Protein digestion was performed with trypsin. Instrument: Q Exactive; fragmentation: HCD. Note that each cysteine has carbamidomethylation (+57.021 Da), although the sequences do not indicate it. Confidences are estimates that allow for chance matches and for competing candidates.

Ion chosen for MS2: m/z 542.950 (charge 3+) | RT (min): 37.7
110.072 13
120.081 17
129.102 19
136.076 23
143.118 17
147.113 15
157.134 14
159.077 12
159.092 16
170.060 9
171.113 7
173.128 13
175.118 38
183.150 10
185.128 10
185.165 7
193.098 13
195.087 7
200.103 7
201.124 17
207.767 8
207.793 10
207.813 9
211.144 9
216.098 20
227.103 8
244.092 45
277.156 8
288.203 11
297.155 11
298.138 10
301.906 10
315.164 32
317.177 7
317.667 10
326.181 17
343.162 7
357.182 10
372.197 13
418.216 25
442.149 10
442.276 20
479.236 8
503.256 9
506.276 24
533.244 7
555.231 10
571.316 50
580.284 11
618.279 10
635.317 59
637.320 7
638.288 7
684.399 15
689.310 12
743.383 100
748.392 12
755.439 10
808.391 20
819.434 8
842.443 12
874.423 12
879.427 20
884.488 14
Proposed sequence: AVGHNTVEAIEAM[Oxidation]LR, probability 99%
PTMs: oxidation on M13
Formula: C68H115N21O23S
Calculated monoisotopic mass: 1625.8195 Da
Matched intensity: 40%
Bond coverage: 9 of 14
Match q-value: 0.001
Order taken from the database: A1-V2, G3-N5, V7-E8, A12-M13
Fragment assignments: y(1) (175.12); y(2) (288.20); y(4) (506.28); y(5) (635.32); y(6) (748.39); y(7) (819.43); b(2) (171.11); b(5) (479.24); b(6) (580.28); b(8) (808.39); b(9) (879.43); y(3)-NH3 (418.22); y(4)-CH4SO (442.28); y(5)-CH4SO (571.32); y(6)-CH4SO (684.40); y(7)-CH4SO (755.44); a(2) (143.12); int. NTV-H2O (297.16); int. NTV (315.16); imm H (110.07)